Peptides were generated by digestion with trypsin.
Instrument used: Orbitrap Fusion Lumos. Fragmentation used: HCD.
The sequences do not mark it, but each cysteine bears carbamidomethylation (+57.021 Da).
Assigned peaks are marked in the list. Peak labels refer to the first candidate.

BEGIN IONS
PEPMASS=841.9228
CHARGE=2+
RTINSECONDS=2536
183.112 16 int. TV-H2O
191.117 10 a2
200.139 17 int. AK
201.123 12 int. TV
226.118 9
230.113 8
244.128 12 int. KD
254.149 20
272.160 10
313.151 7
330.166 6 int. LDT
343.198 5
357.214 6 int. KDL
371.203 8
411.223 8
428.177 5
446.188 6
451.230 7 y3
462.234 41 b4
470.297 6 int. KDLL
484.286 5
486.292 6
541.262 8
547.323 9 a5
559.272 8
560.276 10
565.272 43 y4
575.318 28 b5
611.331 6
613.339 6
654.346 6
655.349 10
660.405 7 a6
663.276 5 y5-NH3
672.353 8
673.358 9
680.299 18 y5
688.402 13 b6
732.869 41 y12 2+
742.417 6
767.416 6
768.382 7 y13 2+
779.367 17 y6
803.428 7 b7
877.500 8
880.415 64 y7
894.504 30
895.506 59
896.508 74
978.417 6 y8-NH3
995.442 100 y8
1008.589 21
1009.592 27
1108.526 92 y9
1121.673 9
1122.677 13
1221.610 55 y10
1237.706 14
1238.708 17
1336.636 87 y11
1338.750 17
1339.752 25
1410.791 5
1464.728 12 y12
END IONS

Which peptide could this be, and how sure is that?
- FAKDLLDTVDNFER (confidence 0.99)

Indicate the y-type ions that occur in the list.
y3, y4, y5, y6, y7, y8, y9, y10, y11, y12 and y13.

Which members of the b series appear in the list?
b4, b5, b6 and b7.